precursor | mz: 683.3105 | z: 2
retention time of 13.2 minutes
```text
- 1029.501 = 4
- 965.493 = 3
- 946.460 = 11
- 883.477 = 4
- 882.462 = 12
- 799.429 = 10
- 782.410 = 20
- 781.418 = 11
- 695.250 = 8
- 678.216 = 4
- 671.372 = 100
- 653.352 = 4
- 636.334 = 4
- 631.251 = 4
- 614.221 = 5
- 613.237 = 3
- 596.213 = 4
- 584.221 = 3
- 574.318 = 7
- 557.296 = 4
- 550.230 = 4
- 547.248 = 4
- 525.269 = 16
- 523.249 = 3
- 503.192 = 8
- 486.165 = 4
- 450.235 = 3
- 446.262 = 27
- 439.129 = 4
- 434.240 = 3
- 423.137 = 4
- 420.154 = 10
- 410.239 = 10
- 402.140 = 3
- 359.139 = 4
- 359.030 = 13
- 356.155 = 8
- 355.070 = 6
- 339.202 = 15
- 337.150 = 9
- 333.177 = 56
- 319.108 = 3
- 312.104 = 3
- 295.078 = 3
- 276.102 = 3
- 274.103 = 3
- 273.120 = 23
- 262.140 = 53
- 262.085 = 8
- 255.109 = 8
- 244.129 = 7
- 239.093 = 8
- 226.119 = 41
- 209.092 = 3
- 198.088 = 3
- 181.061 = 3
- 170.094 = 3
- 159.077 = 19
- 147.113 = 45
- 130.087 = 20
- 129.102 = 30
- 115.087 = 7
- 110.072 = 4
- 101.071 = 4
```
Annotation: y1 +K at 147.113; y2 +D at 262.140; y3 +A at 333.177; y4 +L at 446.262; y5 +Q at 574.318; y6 +P at 671.372; y7 +Q at 799.429; y8 +M(ox) at 946.460; y9++ +M(ox) at 547.248; b2 +TG at 159.077; b3 +N at 273.120; b4 +M(ox) at 420.154; b6 +M(ox)Q at 695.250; y1-H2O at 129.102; y1-NH3 at 130.087; y2-H2O at 244.129; y5-NH3 at 557.296; y6-H2O at 653.352; y7-H2O at 781.418; y7-NH3 at 782.410; y8-CH4SO at 882.462; y9-CH4SO at 1029.501; b3-H2O at 255.109; b4-CH4SO at 356.155; b4-H2O at 402.140; b5-CH4SO at 503.192; b6-CH4SO at 631.251; b6-NH3 at 678.216; QP internal at 226.119; NM(ox) internal at 262.085; M(ox)Q internal at 276.102; M(ox)M(ox) internal at 295.078; GNM(ox) internal at 319.108; PQL internal at 339.202; PQLA internal at 410.239; M(ox)M(ox)Q internal at 423.137; PQLAD internal at 525.269; Imm-Q at 101.071
ID: TGNM(ox)M(ox)QPQLADK
Chance of being right: 99%
PTMs: oxidation on M4 and oxidation on M5
Molecular formula: C54H92N16O21S2
Intensity explained: 85%
Bonds covered: 10 of 11
Stretches of unproven order: T1-G2

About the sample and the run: Cleaved with trypsin. Frag. method: HCD.